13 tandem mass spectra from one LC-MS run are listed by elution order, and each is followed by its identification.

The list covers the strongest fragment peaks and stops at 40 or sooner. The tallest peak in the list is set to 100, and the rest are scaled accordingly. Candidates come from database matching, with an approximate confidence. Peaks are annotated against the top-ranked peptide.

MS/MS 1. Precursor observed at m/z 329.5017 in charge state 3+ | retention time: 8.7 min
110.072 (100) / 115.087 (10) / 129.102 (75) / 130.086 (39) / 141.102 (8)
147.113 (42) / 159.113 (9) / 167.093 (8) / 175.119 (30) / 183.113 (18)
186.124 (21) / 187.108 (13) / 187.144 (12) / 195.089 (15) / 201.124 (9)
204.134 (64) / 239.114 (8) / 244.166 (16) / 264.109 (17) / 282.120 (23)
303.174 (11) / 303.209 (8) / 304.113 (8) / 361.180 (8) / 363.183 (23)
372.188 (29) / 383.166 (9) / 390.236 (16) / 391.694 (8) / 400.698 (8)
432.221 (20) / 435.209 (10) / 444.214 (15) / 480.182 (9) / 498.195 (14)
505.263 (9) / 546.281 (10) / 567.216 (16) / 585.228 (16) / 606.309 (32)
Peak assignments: 147.113 [y1] | 204.134 [y2] | 390.236 [y4] | 505.263 [y5] | 606.309 [y6] | 372.188 [y7(2+)] | 400.698 [y8(2+)] | 444.214 [y9(2+)] | 187.108 [b2] | 129.102 [y1-H2O] | 130.086 [y1-NH3] | 186.124 [y2-H2O] | 391.694 [y8-H2O(2+)] | 435.209 [y9-H2O(2+)] | 159.113 [a2] | 167.093 [internal GH-CO] | 195.089 [internal GH] | 239.114 [internal HT] | 264.109 [internal SGH-H2O] | 282.120 [internal SGH] | 304.113 [internal TDS] | 383.166 [internal SGHT] | 110.072 [imm H]
Interpretation: VSGHTDSVGK - secure, 99%
Modified residues: none | Order taken from the database: S7-V8

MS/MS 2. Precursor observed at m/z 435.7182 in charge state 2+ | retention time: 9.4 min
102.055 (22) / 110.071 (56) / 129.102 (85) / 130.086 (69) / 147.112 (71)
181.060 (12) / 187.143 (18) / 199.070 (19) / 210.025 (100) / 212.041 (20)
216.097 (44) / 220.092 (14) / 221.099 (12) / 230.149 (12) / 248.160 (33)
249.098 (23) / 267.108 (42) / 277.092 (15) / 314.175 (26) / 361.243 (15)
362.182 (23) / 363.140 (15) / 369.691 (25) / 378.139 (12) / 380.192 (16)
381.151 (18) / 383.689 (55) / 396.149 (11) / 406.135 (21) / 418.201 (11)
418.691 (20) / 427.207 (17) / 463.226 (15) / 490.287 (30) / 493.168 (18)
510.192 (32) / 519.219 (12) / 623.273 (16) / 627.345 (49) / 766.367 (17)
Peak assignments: 147.112 [y1] | 248.160 [y2] | 361.243 [y3] | 490.287 [y4] | 627.345 [y5] | 314.175 [y5(2+)] | 381.151 [b3] | 510.192 [b4] | 623.273 [b5] | 129.102 [y1-H2O] | 130.086 [y1-NH3] | 230.149 [y2-H2O] | 369.691 [y6-H2O(2+)] | 363.140 [b3-H2O] | 493.168 [b4-NH3] | 216.097 [a2] | 427.207 [p-NH3(2+)] | 249.098 [internal EH-H2O] | 267.108 [internal EH] | 362.182 [internal HEL-H2O] | 378.139 [internal EHE-H2O] | 380.192 [internal HEL] | 396.149 [internal EHE] | 102.055 [imm E] | 110.071 [imm H]
Interpretation: NEHELTK - secure, 99%
Modified residues: none | Order taken from the database: N1-E2

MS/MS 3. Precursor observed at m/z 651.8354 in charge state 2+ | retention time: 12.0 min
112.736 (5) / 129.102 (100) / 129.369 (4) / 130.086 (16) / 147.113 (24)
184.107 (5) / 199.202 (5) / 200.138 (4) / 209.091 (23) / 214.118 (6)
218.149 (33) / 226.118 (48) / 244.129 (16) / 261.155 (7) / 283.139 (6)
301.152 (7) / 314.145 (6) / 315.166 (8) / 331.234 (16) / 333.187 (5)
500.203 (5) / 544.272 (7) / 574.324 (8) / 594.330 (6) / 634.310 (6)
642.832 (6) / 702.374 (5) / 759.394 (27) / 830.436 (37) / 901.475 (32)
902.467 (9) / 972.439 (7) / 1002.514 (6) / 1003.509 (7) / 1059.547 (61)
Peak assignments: 147.113 [y1] | 218.149 [y2] | 331.234 [y3] | 574.324 [y5] | 702.374 [y6] | 759.394 [y7] | 830.436 [y8] | 901.475 [y9] | 1002.514 [y10] | 1059.547 [y11] | 594.330 [y12(2+)] | 244.129 [b2] | 301.152 [b3] | 544.272 [b6] | 972.439 [b10] | 129.102 [y1-H2O] | 130.086 [y1-NH3] | 200.138 [y2-H2O] | 226.118 [b2-H2O] | 283.139 [b3-H2O] | 642.832 [p-H2O(2+)] | 314.145 [internal GQQ] | 1003.509 [y10 M+1]
Interpretation: DKGTAAGQQDIAK - secure, 99%
Modified residues: none | Order taken from the database: Q9-D10

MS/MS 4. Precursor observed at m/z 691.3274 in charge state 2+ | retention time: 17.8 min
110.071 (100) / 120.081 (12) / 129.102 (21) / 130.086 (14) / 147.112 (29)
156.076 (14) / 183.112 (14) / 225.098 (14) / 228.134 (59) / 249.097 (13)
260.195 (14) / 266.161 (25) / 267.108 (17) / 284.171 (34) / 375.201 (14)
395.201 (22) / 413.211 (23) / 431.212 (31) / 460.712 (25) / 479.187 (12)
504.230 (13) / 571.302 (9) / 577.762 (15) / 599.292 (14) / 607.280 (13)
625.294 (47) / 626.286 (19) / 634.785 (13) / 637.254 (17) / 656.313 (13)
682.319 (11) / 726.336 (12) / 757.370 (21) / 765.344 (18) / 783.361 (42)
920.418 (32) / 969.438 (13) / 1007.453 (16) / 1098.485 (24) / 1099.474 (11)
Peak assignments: 147.112 [y1] | 284.171 [y2] | 413.211 [y3] | 625.294 [y5] | 726.336 [y6] | 783.361 [y7] | 920.418 [y8] | 460.712 [y8(2+)] | 1007.453 [y9] | 504.230 [y9(2+)] | 577.762 [y10(2+)] | 634.785 [y11(2+)] | 228.134 [b2] | 375.201 [b3] | 599.292 [b5] | 656.313 [b6] | 757.370 [b7] | 969.438 [b9] | 1098.485 [b10] | 129.102 [y1-H2O] | 130.086 [y1-NH3] | 266.161 [y2-H2O] | 395.201 [y3-H2O] | 607.280 [y5-H2O] | 765.344 [y7-H2O] | 682.319 [p-H2O(2+)] | 225.098 [internal SH] | 249.097 [internal EH-H2O] | 267.108 [internal EH] | 479.187 [internal PDEH] | 110.071 [imm H] | 120.081 [imm F]
Interpretation: LNFSHGTPDEHK - secure, 99%
Modified residues: none | Order taken from the database: P8-D9

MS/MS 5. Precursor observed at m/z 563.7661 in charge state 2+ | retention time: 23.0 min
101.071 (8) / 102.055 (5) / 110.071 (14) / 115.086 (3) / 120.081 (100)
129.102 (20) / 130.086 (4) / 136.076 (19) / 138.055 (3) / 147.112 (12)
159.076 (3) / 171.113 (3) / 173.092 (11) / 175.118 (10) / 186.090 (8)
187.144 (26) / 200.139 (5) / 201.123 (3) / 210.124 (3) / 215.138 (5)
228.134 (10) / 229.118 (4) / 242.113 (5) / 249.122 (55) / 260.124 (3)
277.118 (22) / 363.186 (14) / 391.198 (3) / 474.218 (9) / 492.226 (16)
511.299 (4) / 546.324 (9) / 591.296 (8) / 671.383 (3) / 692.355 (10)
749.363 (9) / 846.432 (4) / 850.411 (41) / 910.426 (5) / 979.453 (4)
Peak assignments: 147.112 [y1] | 363.186 [y3] | 492.226 [y4] | 591.296 [y5] | 749.363 [y7] | 850.411 [y8] | 979.453 [y9] | 277.118 [b2] | 129.102 [y1-H2O] | 130.086 [y1-NH3] | 474.218 [y4-H2O] | 249.122 [a2] | 159.076 [internal TG] | 201.123 [internal TV] | 229.118 [internal VE] | 242.113 [internal TGT-H2O] | 260.124 [internal TGT] | 102.055 [imm E] | 120.081 [imm F]
Interpretation: FETGTVETDK - secure, 99%
Modified residues: none | Order taken from the database: G4-T5, T8-D9

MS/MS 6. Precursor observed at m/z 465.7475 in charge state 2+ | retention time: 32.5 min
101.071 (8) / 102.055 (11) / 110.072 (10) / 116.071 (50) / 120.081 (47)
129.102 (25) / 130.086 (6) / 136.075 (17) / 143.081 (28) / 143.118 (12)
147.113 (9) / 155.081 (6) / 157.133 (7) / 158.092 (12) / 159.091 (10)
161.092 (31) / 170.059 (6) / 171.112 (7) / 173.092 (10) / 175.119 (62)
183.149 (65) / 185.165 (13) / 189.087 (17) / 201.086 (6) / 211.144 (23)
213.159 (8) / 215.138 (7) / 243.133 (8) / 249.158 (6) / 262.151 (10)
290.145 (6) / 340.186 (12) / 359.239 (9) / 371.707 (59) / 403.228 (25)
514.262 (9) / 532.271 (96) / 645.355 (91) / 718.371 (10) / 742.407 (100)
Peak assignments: 175.119 [y1] | 290.145 [y2] | 403.228 [y3] | 532.271 [y4] | 645.355 [y5] | 742.407 [y6] | 371.707 [y6(2+)] | 189.087 [b2] | 158.092 [y1-NH3] | 514.262 [y4-H2O] | 161.092 [a2] | 183.149 [internal PL-CO] | 211.144 [internal PL] | 215.138 [internal LE-CO] | 243.133 [internal LE] | 340.186 [internal PLE] | 102.055 [imm E]
Interpretation: STPLEIDR - secure, 99%
Modified residues: none | Order taken from the database: S1-T2

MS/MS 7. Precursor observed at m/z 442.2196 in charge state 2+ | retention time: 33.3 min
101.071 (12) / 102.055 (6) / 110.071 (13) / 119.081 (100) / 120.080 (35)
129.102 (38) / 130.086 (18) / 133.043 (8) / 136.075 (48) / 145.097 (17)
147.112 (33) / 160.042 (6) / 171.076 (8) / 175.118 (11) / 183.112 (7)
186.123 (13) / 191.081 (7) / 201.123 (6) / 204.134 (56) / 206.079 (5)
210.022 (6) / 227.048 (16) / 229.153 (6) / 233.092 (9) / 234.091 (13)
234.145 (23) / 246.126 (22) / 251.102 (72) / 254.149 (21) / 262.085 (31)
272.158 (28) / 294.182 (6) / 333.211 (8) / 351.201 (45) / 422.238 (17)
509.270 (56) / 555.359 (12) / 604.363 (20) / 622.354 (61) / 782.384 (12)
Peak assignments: 147.112 [y1] | 204.134 [y2] | 351.201 [y3] | 422.238 [y4] | 509.270 [y5] | 622.354 [y6] | 782.384 [y7] | 262.085 [b2] | 129.102 [y1-H2O] | 130.086 [y1-NH3] | 186.123 [y2-H2O] | 234.091 [a2] | 183.112 [internal LS-H2O] | 201.123 [internal LS] | 254.149 [internal LSA-H2O] | 272.158 [internal LSA] | 120.080 [imm F] | 133.043 [imm C(cam)]
Interpretation: TC(+57.02)LSAFGK - secure, 99%
Modified residues: carbamidomethylation on C2 | Protein's organism: Riptortus pedestris | Order taken from the database: none

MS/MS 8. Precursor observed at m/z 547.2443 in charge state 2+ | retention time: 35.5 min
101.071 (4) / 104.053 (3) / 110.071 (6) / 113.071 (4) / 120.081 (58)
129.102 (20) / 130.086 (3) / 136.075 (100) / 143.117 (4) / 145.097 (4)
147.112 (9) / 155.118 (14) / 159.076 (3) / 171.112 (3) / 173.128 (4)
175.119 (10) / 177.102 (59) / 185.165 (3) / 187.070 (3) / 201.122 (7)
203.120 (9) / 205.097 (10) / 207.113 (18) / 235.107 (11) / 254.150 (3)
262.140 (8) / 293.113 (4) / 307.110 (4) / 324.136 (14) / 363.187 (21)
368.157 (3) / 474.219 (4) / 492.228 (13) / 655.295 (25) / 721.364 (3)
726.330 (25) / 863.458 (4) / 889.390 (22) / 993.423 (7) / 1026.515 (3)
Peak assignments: 147.112 [y1] | 262.140 [y2] | 363.187 [y3] | 492.228 [y4] | 655.295 [y5] | 726.330 [y6] | 889.390 [y7] | 205.097 [b2] | 368.157 [b3] | 129.102 [y1-H2O] | 130.086 [y1-NH3] | 474.219 [y4-H2O] | 177.102 [a2] | 207.113 [internal YA-CO] | 235.107 [internal YA] | 293.113 [internal YE] | 120.081 [imm F] | 136.075 [imm Y]
Interpretation: GFYAYETDK - secure, 99%
Modified residues: none | Order taken from the database: G1-F2

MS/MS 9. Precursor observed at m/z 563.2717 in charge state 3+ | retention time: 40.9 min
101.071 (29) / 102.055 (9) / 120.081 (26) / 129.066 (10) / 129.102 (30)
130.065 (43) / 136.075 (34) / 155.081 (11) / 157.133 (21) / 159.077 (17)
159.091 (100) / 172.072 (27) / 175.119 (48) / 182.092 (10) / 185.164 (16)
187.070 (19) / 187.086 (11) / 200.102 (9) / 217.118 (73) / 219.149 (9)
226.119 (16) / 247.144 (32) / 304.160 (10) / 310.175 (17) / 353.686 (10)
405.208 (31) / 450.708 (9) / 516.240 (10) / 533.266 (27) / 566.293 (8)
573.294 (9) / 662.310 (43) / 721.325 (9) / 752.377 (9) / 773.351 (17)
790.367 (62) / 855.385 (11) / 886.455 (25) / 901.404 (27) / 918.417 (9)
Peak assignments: 175.119 [y1] | 304.160 [y2] | 405.208 [y3] | 533.266 [y4] | 662.310 [y5] | 790.367 [y6] | 918.417 [y7] | 200.102 [b2] | 516.240 [y4-NH3] | 901.404 [y7-NH3] | 450.708 [y7-H2O(2+)] | 182.092 [b2-H2O] | 566.293 [b6-H2O] | 752.377 [b7-H2O] | 101.071 [a1] | 102.055 [imm E] | 159.091 [imm W]
Interpretation: QAIVDGWQQEQTER - secure, 99%
Modified residues: none | Order taken from the database: Q1-A2, I3-W7

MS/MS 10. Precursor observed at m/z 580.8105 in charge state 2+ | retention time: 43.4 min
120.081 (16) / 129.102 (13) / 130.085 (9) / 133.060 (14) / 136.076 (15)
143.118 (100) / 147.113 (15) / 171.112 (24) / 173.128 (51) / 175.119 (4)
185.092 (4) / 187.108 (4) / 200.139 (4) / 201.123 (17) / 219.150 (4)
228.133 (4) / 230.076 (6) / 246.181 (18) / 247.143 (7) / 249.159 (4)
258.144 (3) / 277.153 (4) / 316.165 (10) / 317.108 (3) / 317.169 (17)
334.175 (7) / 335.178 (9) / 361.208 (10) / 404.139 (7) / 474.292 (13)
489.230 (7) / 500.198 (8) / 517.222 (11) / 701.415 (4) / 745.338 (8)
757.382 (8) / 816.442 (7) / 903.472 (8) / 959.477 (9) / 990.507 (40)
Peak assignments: 147.113 [y1] | 246.181 [y2] | 361.208 [y3] | 474.292 [y4] | 701.415 [y6] | 816.442 [y7] | 903.472 [y8] | 990.507 [y9] | 171.112 [b2] | 258.144 [b3] | 129.102 [y1-H2O] | 130.085 [y1-NH3] | 143.118 [a2] | 187.108 [internal VS] | 200.139 [internal NI-CO] | 228.133 [internal NI] | 230.076 [internal DN] | 317.108 [internal SDN] | 404.139 [internal SSDN]
Interpretation: AVSSDNILDVK - secure, 99%
Modified residues: none | Order taken from the database: A1-V2, N6-I7

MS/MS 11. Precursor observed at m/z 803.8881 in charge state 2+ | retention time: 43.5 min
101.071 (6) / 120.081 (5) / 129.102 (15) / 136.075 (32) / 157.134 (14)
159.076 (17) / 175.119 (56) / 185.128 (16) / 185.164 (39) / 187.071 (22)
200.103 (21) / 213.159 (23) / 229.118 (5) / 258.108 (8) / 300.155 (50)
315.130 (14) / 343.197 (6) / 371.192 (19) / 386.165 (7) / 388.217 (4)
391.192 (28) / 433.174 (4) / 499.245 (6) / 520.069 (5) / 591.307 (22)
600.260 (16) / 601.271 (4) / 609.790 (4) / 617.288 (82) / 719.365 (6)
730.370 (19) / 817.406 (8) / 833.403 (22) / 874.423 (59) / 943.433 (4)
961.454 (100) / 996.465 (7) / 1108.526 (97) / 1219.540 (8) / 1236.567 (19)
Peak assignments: 175.119 [y1] | 391.192 [y3] | 617.288 [y5] | 730.370 [y6] | 817.406 [y7] | 874.423 [y8] | 961.454 [y9] | 1108.526 [y10] | 185.128 [b2] | 300.155 [b3] | 371.192 [b4] | 499.245 [b5] | 600.260 [y5-NH3] | 609.790 [y11-H2O(2+)] | 157.134 [a2] | 343.197 [a4] | 159.076 [internal AD-CO] | 187.071 [internal AD] | 200.103 [internal AQ] | 258.108 [internal ADA] | 315.130 [internal DAQ] | 386.165 [internal ADAQ] | 101.071 [imm Q] | 120.081 [imm F]
Interpretation: LADAQFSGSLPETDR - secure, 99%
Modified residues: none | Protein's organism: Riptortus pedestris | Order taken from the database: L1-A2, P11-E12, T13-D14

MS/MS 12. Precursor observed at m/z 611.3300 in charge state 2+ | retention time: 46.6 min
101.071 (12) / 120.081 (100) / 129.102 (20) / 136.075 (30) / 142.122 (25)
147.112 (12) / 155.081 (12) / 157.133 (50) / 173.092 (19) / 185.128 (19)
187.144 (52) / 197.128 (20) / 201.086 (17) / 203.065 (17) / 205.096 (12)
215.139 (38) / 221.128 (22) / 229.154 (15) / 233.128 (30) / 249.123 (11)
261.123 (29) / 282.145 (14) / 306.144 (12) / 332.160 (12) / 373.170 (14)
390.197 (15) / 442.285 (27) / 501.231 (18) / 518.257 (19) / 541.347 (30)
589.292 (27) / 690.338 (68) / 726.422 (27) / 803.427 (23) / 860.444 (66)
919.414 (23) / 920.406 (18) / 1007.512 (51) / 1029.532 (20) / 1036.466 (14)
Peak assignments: 147.112 [y1] | 390.197 [y3] | 518.257 [y4] | 589.292 [y5] | 690.338 [y6] | 803.427 [y7] | 860.444 [y8] | 1007.512 [y9] | 215.139 [b2] | 129.102 [y1-H2O] | 373.170 [y3-NH3] | 501.231 [y4-NH3] | 197.128 [b2-H2O] | 187.144 [a2] | 155.081 [internal TA-H2O] | 173.092 [internal TA] | 205.096 [internal FG] | 221.128 [internal TF-CO] | 249.123 [internal TF] | 306.144 [internal TFG] | 101.071 [imm Q] | 120.081 [imm F]
Interpretation: LTFGLTAQQDK - probable, 90%
Modified residues: none | Order taken from the database: L1-T2, Q9-D10

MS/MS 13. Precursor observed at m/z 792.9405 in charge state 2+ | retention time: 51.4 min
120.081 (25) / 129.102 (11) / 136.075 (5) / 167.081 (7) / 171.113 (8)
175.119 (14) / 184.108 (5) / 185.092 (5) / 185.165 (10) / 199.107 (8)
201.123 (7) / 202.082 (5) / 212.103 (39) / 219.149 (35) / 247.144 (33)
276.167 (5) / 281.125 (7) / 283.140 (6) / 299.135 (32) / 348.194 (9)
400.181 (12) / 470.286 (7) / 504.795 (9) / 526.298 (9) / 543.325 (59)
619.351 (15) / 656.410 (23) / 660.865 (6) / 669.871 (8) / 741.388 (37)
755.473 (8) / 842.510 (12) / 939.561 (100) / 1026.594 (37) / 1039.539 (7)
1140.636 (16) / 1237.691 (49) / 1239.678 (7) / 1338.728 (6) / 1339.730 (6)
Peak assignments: 175.119 [y1] | 276.167 [y2] | 543.325 [y5] | 656.410 [y6] | 755.473 [y7] | 842.510 [y8] | 939.561 [y9] | 470.286 [y9(2+)] | 1026.594 [y10] | 1140.636 [y11] | 1237.691 [y12] | 619.351 [y12(2+)] | 1338.728 [y13] | 669.871 [y13(2+)] | 247.144 [b2] | 348.194 [b3] | 526.298 [y5-NH3] | 504.795 [y10-H2O(2+)] | 660.865 [y13-H2O(2+)] | 219.149 [a2] | 167.081 [internal SP-H2O] | 171.113 [internal GI] | 184.108 [internal PN-CO] | 185.092 [internal SP] | 199.107 [internal TP] | 201.123 [internal VT] | 202.082 [internal NS] | 212.103 [internal PN] | 281.125 [internal PNS-H2O] | 299.135 [internal PNS] | 400.181 [internal TPNS] | 120.081 [imm F] | 1339.730 [y13 M+1]
Interpretation: FVTPNSPSVLPGITR - secure, 99%
Modified residues: none | Order taken from the database: F1-V2, P11-I13

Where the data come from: Digestion enzyme: trypsin. Measurements were performed with Q Exactive as the instrument.